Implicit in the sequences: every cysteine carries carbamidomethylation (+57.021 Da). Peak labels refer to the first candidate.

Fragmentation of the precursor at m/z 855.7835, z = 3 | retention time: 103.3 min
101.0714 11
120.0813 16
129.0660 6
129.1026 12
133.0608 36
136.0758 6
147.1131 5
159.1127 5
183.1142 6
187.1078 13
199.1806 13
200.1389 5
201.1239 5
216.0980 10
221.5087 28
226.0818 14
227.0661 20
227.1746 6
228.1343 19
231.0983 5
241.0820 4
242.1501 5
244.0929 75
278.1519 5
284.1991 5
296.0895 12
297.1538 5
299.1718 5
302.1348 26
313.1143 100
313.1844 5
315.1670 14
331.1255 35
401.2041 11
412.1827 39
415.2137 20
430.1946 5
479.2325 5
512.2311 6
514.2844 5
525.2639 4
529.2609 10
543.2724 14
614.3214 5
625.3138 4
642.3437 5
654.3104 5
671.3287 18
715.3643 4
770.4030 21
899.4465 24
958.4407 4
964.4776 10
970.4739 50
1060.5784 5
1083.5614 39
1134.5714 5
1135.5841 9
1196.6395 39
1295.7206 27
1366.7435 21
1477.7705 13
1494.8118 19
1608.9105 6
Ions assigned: 101.0714 immonium Q; 129.1026 y1-H2O+; 147.1131 y1+; 159.1127 int. SV-CO; 183.1142 int. VT-H2O; 187.1078 int. SV; 199.1806 int. LL-CO; 200.1389 int. VQ-CO; 201.1239 int. VT; 216.0980 a2+; 226.0818 b2-H2O+; 227.0661 b2-NH3+; 227.1746 int. LL; 228.1343 int. VQ; 231.0983 int. TE; 242.1501 int. IQ; 244.0929 b2+; 278.1519 y2+; 284.1991 int. AVL; 297.1538 int. QSV-H2O; 299.1718 int. QAV; 302.1348 int. TEA; 313.1143 b3-H2O+; 315.1670 int. QSV; 331.1255 b3+; 401.2041 int. VTEA; 412.1827 b4-H2O+; 415.2137 y3+; 430.1946 b4+; 525.2639 y4-H2O+; 543.2724 y4+; 654.3104 y5-NH3+; 671.3287 y5+; 770.4030 y6+; 899.4465 y7+; 958.4407 b9+; 970.4739 y8+; 1083.5614 y9+; 1135.5841 b21-H2O++; 1196.6395 y10+; 1295.7206 y11+; 1366.7435 y12+; 1477.7705 y13-NH3+; 1494.8118 y13+
First choice: DQSVQVTEAIQAVLLAEVQQHMK
Estimated probability: 0.98
Mods: none
Chemical formula: C110H185N31O37S
Monoisotopic mass: 2564.3268 Da
Precursor error: +0.7 ppm
Share of listed intensity explained: 81%
Protein match: WD repeat-containing protein 72 (WDR72, Q3MJ13)
Position in protein: 980-1002
Species: Homo sapiens
Precursor neutral mass: 2564.329 Da
Order taken from the database: D1-Q2, Q5-A9

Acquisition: The specimen is from Homo sapiens. Recorded for this sample: material: kidney tissue; method: LC-MS/MS, Q Exactive HF. The digestion used trypsin. Ion dissociation was performed by HCD.